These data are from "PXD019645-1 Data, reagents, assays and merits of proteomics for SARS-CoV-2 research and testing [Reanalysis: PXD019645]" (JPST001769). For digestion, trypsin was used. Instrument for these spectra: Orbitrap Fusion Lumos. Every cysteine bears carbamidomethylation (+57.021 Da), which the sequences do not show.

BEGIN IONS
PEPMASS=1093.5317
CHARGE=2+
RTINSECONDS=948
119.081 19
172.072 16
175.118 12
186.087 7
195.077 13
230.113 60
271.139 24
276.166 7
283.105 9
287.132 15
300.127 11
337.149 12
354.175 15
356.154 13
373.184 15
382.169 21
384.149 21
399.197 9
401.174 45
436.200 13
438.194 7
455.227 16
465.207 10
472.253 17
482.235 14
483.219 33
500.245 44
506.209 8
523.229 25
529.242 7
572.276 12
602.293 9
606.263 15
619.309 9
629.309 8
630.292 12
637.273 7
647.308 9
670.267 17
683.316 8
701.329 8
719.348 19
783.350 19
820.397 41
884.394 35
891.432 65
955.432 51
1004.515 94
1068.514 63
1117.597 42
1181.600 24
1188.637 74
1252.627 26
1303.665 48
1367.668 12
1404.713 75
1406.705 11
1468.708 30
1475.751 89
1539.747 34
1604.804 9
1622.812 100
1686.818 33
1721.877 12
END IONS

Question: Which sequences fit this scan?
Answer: TQGNVFATDAILATLM(+15.99)SCTR
Estimated probability: 0.99

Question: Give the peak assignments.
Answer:
| m/z | ion |
|---|---|
| 172.07 | int(GN) |
| 175.12 | y_1 |
| 186.09 | int(QG) |
| 230.11 | b_2 |
| 271.14 | int(GNV) |
| 276.17 | y_2 |
| 287.13 | b_3 |
| 300.13 | int(QGN) |
| 373.18 | a_4 |
| 384.15 | b_4-NH3 |
| 399.20 | int(QGNV) |
| 401.17 | b_4 |
| 436.20 | y_3 |
| 472.25 | a_5 |
| 482.24 | b_5-H2O |
| 483.22 | b_5-NH3 |
| 500.25 | b_5 |
| 523.23 | y_4 |
| 606.26 | y_5-CH4SO |
| 629.31 | b_6-H2O |
| 630.29 | b_6-NH3 |
| 647.31 | b_6 |
| 670.27 | y_5 |
| 701.33 | b_7-NH3 |
| 719.35 | y_6-CH4SO |
| 783.35 | y_6 |
| 820.40 | y_7-CH4SO |
| 884.39 | y_7 |
| 891.43 | y_8-CH4SO |
| 955.43 | y_8 |
| 1004.52 | y_9-CH4SO |
| 1068.51 | y_9 |
| 1117.60 | y_10-CH4SO |
| 1181.60 | y_10 |
| 1188.64 | y_11-CH4SO |
| 1252.63 | y_11 |
| 1303.67 | y_12-CH4SO |
| 1367.67 | y_12 |
| 1404.71 | y_13-CH4SO |
| 1468.71 | y_13 |
| 1475.75 | y_14-CH4SO |
| 1539.75 | y_14 |
| 1622.81 | y_15-CH4SO |
| 1686.82 | y_15 |
| 1721.88 | y_16-CH4SO |

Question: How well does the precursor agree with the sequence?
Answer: The m/z should be 1093.5326 in theory, so the error is -0.9 ppm.